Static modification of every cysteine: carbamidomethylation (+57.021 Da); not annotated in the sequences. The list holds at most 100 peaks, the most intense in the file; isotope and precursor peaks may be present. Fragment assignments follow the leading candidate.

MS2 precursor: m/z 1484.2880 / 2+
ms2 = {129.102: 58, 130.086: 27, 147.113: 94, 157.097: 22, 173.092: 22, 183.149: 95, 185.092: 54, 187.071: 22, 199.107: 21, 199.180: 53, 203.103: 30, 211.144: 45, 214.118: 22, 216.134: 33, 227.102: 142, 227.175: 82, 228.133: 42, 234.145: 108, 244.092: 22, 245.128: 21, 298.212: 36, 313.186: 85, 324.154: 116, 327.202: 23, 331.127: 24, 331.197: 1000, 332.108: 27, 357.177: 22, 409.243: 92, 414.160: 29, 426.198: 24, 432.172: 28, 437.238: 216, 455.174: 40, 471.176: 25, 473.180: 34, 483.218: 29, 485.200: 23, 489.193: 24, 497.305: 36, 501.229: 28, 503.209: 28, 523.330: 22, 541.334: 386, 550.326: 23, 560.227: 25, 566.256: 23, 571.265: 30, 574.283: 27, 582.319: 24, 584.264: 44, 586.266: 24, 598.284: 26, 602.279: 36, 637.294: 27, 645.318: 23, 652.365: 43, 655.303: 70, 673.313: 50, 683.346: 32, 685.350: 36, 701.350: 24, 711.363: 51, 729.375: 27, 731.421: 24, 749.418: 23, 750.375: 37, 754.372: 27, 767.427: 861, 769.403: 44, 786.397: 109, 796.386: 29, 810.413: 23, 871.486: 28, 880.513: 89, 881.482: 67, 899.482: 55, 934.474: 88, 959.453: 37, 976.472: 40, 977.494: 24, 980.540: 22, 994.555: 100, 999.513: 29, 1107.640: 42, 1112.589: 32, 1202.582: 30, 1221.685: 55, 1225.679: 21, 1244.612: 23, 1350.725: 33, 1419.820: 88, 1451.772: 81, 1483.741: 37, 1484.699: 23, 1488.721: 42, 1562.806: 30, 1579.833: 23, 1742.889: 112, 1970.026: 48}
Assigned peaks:
147.113  y1 +K
234.145  y2 +S
331.197  y3 +P
541.334  y5 +PI
767.427  y7 +PE
880.513  y8 +I
994.555  y9 +N
1107.640  y10 +L
1221.685  y11 +N
1350.725  y12 +E
1451.772  y13 +T
1579.833  y14 +Q
1742.889  y15 +Y
1970.026  y17 +NI
227.175  b2 +LL
298.212  b3 +A
729.375  b8
786.397  b9 +G
899.482  b10 +I
1112.589  b12 +VN
1225.679  b13 +I
129.102  y1-H2O
130.086  y1-NH3
216.134  y2-H2O
313.186  y3-H2O
652.365  y6-H2O
749.418  y7-H2O
1562.806  y14-NH3
582.319  b7-H2O
711.363  b8-H2O
980.540  b11-H2O
199.180  a2
871.486  a10
157.097  PS-CO internal
173.092  AT internal
183.149  IP-CO internal
185.092  PS internal
187.071  GE internal
199.107  PE-CO internal
211.144  IP internal
214.118  VN internal
227.102  PE internal
228.133  NI internal
244.092  EN internal
324.154  PEP internal
327.202  IVN internal
331.127  GSGE internal
357.177  ENL internal
437.238  IPEP internal
Best candidate: LLATGSGEGIVNIYQTENLNIPEPIPSK - 99%
Mods: none | Molecular formula: C132H215N33O44 | Monoisotopic mass: 2966.5601 Da | Mass error: +0.5 ppm | Share of listed intensity explained: 73% | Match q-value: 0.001 | Protein match: SFRICE_035503 (SFRICE_035503, A0A2H1X1J5) | Residues: 324-351 | Measured neutral mass: 2966.561 Da | Residues whose order the peaks leave open: T4-E8, P22-E23, P24-I25

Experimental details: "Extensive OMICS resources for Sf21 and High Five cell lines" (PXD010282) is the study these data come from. The study's record names Spodoptera frugiperda and Trichoplusia ni. The digestion used trypsin. Fragment peaks have been charge-reduced to 1+ wherever their charge could be determined.